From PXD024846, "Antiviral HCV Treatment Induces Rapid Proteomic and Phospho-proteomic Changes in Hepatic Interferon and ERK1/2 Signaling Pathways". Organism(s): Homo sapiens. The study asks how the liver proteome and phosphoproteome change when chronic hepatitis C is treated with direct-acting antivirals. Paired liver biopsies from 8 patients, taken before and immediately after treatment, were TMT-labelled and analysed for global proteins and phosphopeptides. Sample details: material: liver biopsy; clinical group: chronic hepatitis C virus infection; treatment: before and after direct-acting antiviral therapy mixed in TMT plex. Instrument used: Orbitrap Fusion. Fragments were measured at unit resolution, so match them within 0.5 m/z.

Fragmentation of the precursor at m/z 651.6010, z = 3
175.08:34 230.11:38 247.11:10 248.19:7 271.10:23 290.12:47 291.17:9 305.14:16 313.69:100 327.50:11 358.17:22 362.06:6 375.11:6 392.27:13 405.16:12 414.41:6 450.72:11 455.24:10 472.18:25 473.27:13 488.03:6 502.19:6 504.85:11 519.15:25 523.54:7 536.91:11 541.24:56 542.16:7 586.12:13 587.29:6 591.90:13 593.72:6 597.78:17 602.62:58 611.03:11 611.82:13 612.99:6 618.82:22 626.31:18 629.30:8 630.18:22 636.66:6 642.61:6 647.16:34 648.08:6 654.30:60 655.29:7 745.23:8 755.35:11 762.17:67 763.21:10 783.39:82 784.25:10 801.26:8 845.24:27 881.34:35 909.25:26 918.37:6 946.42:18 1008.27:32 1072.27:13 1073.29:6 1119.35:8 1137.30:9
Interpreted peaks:
175.08,y(1)+ +R
290.12,y(2)+ +D
405.16,y(3)+ +D
519.15,y(4)+ +N
647.16,y(5)+ +Q
762.17,y(6)+ +D
909.25,y(7)+ +M[+15.9949]
455.24,y(7)++
1072.27,y(8)+ +Y
536.91,y(8)++
358.17,b(1)+ +[+229.1629]-Q
472.18,b(2)+ +N
881.34,b(5)+ +S[+79.9663]LE
502.19,y(4)-NH3+
630.18,y(5)-NH3+
745.23,y(6)-NH3+
541.24,b(3)-H3PO4+
946.42,b(6)-H3PO4+
783.39,b(5)-H3PO4+ or b(11)-H3PO4++
618.82,precursor-H3PO4+++
542.16,b(3)-H3PO4+ 13C
648.08,y(5)+ 13C
763.21,y(6)+ 13C
1073.29,y(8)+ 13C
Hits:
#1 [+229.1629]-QNS[+79.9663]LEYM[+15.9949]DQNDDR - 0.99
Modified residues: a TMT 6/10/11-plex tag on the N-terminus, phosphorylation on S3 and oxidation on M7 | Formula: C72[13C]4H119N21[15N]O34PS | Calculated mass: 1951.7822 Da | Precursor mass error: -0.5 ppm | Explained intensity: 48% | Source protein: Hepatic and glial cell adhesion molecule (HEPACAM, Q14CZ8) | Residues: 276-288 | Organism: Homo sapiens